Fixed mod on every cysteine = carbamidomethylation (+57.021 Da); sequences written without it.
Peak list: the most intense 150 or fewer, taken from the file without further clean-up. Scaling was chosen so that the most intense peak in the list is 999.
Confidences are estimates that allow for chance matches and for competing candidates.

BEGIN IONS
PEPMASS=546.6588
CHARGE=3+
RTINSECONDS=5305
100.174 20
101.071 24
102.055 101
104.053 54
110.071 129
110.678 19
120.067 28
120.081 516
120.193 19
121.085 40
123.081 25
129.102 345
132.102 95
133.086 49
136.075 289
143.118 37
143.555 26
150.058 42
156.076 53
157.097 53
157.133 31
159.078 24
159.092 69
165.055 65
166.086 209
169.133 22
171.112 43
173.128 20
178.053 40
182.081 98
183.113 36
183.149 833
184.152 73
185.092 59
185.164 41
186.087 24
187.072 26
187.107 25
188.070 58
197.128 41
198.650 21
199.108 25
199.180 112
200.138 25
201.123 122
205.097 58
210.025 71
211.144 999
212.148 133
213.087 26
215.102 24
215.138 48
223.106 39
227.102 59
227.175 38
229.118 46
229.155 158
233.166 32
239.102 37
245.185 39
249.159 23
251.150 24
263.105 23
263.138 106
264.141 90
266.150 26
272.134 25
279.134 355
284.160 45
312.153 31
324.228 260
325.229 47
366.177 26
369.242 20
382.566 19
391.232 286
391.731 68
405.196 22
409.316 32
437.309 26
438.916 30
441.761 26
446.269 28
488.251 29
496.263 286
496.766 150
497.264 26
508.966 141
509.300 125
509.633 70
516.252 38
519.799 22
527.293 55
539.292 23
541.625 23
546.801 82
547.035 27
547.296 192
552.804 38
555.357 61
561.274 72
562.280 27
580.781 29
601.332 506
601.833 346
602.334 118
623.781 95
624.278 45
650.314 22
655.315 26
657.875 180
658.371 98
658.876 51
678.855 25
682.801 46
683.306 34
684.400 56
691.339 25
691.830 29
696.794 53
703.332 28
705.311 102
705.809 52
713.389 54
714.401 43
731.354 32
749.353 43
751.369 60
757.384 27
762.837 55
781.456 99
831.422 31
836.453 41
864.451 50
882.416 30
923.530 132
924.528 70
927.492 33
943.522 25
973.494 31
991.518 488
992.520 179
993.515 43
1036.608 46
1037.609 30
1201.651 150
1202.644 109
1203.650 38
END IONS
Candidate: IPLIPIPERTTKPY - almost certain, 99%
Molecular formula: C78H128N18O20; Error: -0.4 ppm; Matched intensity: 51%; Measured neutral mass: 1636.955 Da
Ion assignments:
imm. E	102.055
imm. Y	136.075
y1+	182.081
a2+	183.149
a2+ 13C	184.152
internal PE-CO	199.108
internal LI-CO	199.180
b2+	211.144
b2+ 13C	212.148
internal PE	227.102
internal LI	227.175
y2+	279.134
b3+	324.228
b3+ 13C	325.229
a4+	409.316
b4+	437.309
y11+++	438.916
y8++	496.263
y8++ 13C	496.766
y8++ 13C2	497.264
y13+++	508.966
y13+++ 13C	509.300
y13+++ 13C2	509.633
y9++	552.804
y10++	601.332
y10++ 13C	601.833
y10++ 13C2	602.334
y11++	657.875
y11++ 13C	658.371
y11++ 13C2	658.876
internal PERTTK	713.389
y8+	991.518
y8+ 13C	992.520
y8+ 13C2	993.515
y10+	1201.651

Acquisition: Source species: Homo sapiens. The sample: material: prefrontal cortex, sarkosyl-insoluble filament extract; clinical group: FTLD-TDP type C; extract: sarkosyl-insoluble, chymotrypsin digest; fraction: 2. Protein cleavage by chymotrypsin. The instrument in this experiment was Q Exactive Plus; ions were fragmented by HCD.